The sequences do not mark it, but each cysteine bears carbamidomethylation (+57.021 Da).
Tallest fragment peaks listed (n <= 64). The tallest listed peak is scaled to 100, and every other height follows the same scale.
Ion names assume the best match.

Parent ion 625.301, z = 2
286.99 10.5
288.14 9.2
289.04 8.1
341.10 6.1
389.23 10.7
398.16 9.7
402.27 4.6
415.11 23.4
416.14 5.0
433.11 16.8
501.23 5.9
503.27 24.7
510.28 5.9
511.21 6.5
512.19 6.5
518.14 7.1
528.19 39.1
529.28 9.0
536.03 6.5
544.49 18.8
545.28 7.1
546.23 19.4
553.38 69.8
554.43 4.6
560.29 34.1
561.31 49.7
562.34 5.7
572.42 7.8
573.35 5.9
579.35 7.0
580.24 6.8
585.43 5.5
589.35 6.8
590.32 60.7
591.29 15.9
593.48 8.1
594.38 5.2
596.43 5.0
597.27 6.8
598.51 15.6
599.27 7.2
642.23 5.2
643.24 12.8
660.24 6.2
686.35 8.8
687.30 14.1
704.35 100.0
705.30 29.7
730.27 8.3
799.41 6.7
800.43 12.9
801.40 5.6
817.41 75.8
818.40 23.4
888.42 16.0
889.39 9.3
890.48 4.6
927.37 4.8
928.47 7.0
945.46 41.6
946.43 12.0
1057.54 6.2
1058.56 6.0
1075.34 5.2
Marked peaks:
ion	m/z
y2 +IR	288.14
y3 +T	389.23
y4 +N	503.27
y5 +S	590.32
y6 +N	704.35
y7 +L	817.41
y8 +A	888.42
y9 +G	945.46
y10++ +C	553.38
b5	433.11
b6 +L	546.23
b7 +N	660.24
b11	1075.34
y6-H2O	686.35
y6-NH3	687.30
y7-H2O	799.41
y7-NH3	800.43
y9-NH3	928.47
b3-H2O	286.99
b5-H2O	415.11
b6-H2O	528.19
b7-H2O	642.23
b7-NH3	643.24
b8-NH3	730.27
b11-H2O	1057.54
b6-H2O M+1	529.28
y5 M+1	591.29
y6 M+1	705.30
y7-NH3 M+1	801.40
y7 M+1	818.40
y8 M+1	889.39
y9 M+1	946.43
Best candidate: GSCGALNSNTIR
How sure: secure
Mods: only the fixed ones | Elemental formula: C48H84N18O19S | Explained intensity: 71% | Precursor neutral mass: 1248.587 Da

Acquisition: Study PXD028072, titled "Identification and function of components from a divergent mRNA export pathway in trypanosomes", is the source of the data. Organism: Trypanosoma cruzi Dm28c. Proteins were proteolysed with trypsin. Recorded on LTQ Orbitrap XL ETD. Expect fragment mass errors of up to 0.5 m/z.